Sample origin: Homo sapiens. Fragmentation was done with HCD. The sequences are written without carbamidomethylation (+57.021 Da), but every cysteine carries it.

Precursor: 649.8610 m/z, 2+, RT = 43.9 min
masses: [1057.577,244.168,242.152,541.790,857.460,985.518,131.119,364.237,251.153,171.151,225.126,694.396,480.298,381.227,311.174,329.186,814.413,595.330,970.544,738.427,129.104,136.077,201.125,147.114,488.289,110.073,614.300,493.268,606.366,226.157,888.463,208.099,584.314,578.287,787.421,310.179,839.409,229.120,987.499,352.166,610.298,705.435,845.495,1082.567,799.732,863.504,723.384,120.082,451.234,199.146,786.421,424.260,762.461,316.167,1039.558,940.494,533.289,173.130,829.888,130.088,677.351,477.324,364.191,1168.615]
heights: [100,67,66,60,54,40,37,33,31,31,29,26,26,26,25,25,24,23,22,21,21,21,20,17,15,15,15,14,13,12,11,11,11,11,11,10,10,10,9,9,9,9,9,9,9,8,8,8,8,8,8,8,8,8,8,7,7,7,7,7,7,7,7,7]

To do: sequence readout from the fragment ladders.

The 2+ precursor at m/z 649.8610 corresponds to a neutral mass of 1297.707 Da.

y series from the C-terminal end, starting value H2O + H+ (19.018):
y1 147.114: +128.096 = K
y2 244.168: +97.054 = P
y3 381.227: +137.059 = H
y4 480.298: +99.071 = V
y5 595.330: +115.032 = D
y6 694.396: +99.066 = V
y7 857.460: +163.064 = Y
y8 970.544: +113.084 = L/I
y9 1057.577: +87.033 = S
How far from the last y ion to MH+? 241.14 = perhaps L/I + Q (order unknown)

b ions in order from the N-terminus, measured from a proton (1.007):
b2 242.152: +241.145 = perhaps L/I + Q (order unknown)
b3 329.186: +87.034 = S

So far the sequence reads [241.145 Da]SLYVDVHPK, with masses in place of the unread parts. L is written for L/I.

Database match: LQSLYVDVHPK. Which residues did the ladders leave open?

- LQ: calculated 241.143, observed 241.145
Whole peptide: calculated 1297.703 Da, measured 1297.707.

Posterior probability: 0.99
Peak assignments:
147.114  y1
244.168  y2
381.227  y3
480.298  y4
595.330  y5
694.396  y6
857.460  y7
970.544  y8
1057.577  y9
242.152  b2
329.186  b3
129.104  y1-H2O
130.088  y1-NH3
226.157  y2-H2O
1039.558  y9-H2O
1168.615  y10-NH3
584.314  y10-H2O 2+
225.126  b2-NH3
311.174  b3-H2O
424.260  b4-H2O
173.130  int. SL-CO
201.125  int. SL
352.166  int. DVH
364.191  int. SLY
451.234  int. VDVH
110.073  Imm-H
136.077  Imm-Y